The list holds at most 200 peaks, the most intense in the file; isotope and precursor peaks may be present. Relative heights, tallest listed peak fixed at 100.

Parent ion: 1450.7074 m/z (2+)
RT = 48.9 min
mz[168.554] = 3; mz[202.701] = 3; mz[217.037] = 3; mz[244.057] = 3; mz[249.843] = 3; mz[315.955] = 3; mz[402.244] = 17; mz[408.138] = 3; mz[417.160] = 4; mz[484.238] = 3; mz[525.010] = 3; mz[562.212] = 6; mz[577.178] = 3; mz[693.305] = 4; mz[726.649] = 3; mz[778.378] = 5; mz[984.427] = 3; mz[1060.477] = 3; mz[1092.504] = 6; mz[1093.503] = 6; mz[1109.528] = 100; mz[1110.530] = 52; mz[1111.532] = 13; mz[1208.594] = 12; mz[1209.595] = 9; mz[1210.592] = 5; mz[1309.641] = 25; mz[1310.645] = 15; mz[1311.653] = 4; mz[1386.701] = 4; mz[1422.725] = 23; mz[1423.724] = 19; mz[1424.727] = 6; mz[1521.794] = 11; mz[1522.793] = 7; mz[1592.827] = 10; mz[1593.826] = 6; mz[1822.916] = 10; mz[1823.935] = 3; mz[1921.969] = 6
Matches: {"TAEDYLGQTVTEAVITVPAYFNDAQR[Dimethyl]": "about even"}
Peak annotations: {"402.244": "y3+", "408.138": "int(EDY)", "417.160": "b4+", "562.212": "b5-H2O+", "693.305": "b6+", "778.378": "y6+", "1060.477": "b10-H2O+", "1092.504": "y9-NH3+", "1093.503": "y9-NH3+ iso1", "1109.528": "y9+", "1110.530": "y9+ iso1", "1111.532": "y9+ iso2", "1208.594": "y10+", "1209.595": "y10+ iso1", "1210.592": "y10+ iso2", "1309.641": "y11+", "1310.645": "y11+ iso1", "1311.653": "y11+ iso2", "1422.725": "y12+", "1423.724": "y12+ iso1", "1424.727": "y12+ iso2", "1521.794": "y13+", "1522.793": "y13+ iso1", "1592.827": "y14+", "1593.826": "y14+ iso1", "1822.916": "y16+", "1823.935": "y16+ iso1", "1921.969": "y17+"}

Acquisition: Derived from Flavobacterium johnsoniae UW101. Conditions of this sample: strain: UW101; material: soluble fraction; extract: SDS-PAGE gel bands, trypsin digest. Peptides were generated by digestion with trypsin. Measurements were performed with Orbitrap Fusion Lumos as the instrument.